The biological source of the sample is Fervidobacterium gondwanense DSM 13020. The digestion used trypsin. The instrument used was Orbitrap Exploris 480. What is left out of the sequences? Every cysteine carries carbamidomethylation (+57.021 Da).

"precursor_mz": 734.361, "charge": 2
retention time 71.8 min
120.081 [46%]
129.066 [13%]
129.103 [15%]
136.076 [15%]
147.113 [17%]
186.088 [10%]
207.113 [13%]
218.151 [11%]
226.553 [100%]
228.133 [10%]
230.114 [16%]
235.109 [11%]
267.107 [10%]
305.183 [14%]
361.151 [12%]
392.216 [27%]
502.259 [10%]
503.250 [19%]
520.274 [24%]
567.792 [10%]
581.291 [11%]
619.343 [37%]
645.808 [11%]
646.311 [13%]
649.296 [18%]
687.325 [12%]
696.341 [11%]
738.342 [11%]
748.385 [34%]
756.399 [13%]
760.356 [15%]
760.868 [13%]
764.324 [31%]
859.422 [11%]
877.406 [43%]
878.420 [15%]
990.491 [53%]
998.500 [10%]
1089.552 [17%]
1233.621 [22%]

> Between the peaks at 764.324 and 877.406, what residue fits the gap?
gap=113.082; residue=leucine or isoleucine (L/I); residue mass=113.084

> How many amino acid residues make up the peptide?
13 residues.

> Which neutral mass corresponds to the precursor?
Subtract 1.00728 from the m/z and multiply the result by 2: 1466.707 Da.

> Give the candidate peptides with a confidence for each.
FSGSVLIDDEVMR [0.99]

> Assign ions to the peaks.
y5	649.296
y6	764.324
y7	877.406
y8	990.491
y9	1089.552
y11	1233.621
b2	235.109
b4-H2O	361.151
a2	207.113
imm(F)	120.081

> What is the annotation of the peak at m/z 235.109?
The ion b2 gives the peak at m/z 235.109; it corresponds to the first 2 residues (FS), charge 1+.

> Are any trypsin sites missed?
None were missed.

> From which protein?
Acetate kinase (ackA, A0A1M7TBT8), residues 98 to 110.